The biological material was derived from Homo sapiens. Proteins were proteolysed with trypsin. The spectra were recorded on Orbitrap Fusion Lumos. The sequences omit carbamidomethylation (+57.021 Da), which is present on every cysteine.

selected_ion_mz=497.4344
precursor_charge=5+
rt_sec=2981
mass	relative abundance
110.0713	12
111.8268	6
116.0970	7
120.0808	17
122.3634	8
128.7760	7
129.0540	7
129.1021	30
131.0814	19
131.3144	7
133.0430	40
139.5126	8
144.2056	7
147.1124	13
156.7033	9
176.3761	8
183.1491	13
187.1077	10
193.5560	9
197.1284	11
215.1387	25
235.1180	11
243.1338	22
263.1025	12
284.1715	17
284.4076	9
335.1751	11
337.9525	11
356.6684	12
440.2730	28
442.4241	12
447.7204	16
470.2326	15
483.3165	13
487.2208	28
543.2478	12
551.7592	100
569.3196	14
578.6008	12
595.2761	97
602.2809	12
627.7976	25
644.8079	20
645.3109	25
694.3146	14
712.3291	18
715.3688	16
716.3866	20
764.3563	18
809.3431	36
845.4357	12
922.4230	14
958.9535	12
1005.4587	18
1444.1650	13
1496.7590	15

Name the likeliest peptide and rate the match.
SASPHDVDLCLVSPCEFEHRK
Confidence in the match: very high, 99%

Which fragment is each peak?
y1 147.1124; y3 440.2730; y4 569.3196; y5 716.3866; y6 845.4357; y7 1005.4587; y8++ 551.7592; y9++ 595.2761; y10++ 644.8079; b7 694.3146; b8 809.3431; b9 922.4230; y1-H2O 129.1021; y8-NH3++ 543.2478; a2 131.0814; int. VS 187.1077; int. PH 235.1180; immonium H 110.0713; immonium F 120.0808; immonium C(cam) 133.0430; y10++ 13C 645.3109

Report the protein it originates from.
Microtubule-associated protein 1S (MAP1S, Q66K74), residues 729 to 749.